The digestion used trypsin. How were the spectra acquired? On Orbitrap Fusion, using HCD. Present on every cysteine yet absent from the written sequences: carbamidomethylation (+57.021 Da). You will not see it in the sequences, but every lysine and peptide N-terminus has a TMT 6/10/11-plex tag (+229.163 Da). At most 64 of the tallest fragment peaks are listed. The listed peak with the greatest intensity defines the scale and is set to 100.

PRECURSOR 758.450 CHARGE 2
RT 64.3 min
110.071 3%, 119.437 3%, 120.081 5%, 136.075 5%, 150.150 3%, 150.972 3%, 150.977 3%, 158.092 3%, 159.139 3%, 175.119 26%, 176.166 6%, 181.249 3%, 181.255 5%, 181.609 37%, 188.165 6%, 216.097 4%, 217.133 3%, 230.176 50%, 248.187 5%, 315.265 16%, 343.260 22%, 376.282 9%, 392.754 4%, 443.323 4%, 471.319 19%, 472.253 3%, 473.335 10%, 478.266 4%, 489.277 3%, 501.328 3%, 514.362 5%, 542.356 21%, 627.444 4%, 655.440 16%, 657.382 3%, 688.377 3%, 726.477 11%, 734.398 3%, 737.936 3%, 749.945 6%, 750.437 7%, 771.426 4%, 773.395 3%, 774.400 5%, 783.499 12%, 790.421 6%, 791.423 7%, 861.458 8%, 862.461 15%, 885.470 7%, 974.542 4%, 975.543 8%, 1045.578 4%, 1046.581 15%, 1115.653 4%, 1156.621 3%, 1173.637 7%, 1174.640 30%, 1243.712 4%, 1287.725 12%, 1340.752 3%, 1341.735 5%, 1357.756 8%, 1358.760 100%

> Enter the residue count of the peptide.
Peptide length = 12 residues.

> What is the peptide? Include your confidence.
LQAIAGPFSQVR
Reliability: firm
Runners-up: none in contention

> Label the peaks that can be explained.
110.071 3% [n/a], 119.437 3% [n/a], 120.081 5% [F immonium], 136.075 5% [n/a], 150.150 3% [n/a], 150.972 3% [n/a], 150.977 3% [n/a], 158.092 3% [y1-NH3], 159.139 3% [n/a], 175.119 26% [y1], 176.166 6% [n/a], 181.249 3% [n/a], 181.255 5% [n/a], 181.609 37% [n/a], 188.165 6% [n/a], 216.097 4% [n/a], 217.133 3% [n/a], 230.176 50% [n/a], 248.187 5% [n/a], 315.265 16% [a1], 343.260 22% [b1], 376.282 9% [n/a], 392.754 4% [n/a], 443.323 4% [a2], 471.319 19% [b2], 472.253 3% [y4-NH3], 473.335 10% [n/a], 478.266 4% [n/a], 489.277 3% [y4], 501.328 3% [n/a], 514.362 5% [a3], 542.356 21% [b3], 627.444 4% [n/a], 655.440 16% [b4], 657.382 3% [n/a], 688.377 3% [n/a], 726.477 11% [b5], 734.398 3% [n/a], 737.936 3% [n/a], 749.945 6% [parent-NH3^2+], 750.437 7% [n/a], 771.426 4% [n/a], 773.395 3% [y7-NH3], 774.400 5% [n/a], 783.499 12% [b6], 790.421 6% [y7], 791.423 7% [n/a], 861.458 8% [y8], 862.461 15% [n/a], 885.470 7% [n/a], 974.542 4% [y9], 975.543 8% [n/a], 1045.578 4% [y10], 1046.581 15% [n/a], 1115.653 4% [n/a], 1156.621 3% [y11-NH3], 1173.637 7% [y11], 1174.640 30% [n/a], 1243.712 4% [n/a], 1287.725 12% [n/a], 1340.752 3% [n/a], 1341.735 5% [n/a], 1357.756 8% [n/a], 1358.760 100% [n/a]

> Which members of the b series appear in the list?
b1, b2, b3, b4, b5 and b6.

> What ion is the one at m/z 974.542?
The ion y9 gives the peak at m/z 974.542; it corresponds to the last 9 residues (IAGPFSQVR), charge 1+.

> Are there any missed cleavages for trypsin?
The peptide contains none.